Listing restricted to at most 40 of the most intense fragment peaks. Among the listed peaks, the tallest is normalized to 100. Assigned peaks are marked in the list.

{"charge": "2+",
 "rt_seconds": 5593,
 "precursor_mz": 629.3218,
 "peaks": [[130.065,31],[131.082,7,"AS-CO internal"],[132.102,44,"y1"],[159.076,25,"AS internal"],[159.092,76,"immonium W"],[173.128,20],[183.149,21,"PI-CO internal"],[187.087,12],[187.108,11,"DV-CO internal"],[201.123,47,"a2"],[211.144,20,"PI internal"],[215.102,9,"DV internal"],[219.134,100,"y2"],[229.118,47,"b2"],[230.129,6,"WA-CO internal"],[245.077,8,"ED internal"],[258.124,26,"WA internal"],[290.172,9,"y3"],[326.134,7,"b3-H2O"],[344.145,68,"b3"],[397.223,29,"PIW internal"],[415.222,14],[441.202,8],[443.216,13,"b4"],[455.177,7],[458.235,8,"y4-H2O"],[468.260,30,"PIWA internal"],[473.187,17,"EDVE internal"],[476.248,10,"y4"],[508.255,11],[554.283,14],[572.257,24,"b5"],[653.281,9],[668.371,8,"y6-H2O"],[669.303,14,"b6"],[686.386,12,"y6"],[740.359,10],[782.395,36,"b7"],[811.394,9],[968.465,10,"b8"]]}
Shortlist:
#1 VEDVEPIWASL | 99%
Modified residues: none
Formula: C58H88N12O19
Explained intensity: 84%
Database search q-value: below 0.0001
Neutral mass: 1256.629 Da
Termini: one end was not made by the enzyme
Residues the ladder does not order: V1-E2

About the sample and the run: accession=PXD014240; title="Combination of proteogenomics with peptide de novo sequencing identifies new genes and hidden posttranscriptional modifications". Sample origin: Sordaria macrospora. Sample details: strain: R19027 (wild type); genotype: wild type; genome: PRJNA391581; material: mycelium; time: 7 days; medium: BMM liquid medium; method: trypsin digestion, pH 8. The proteins had been digested by trypsin.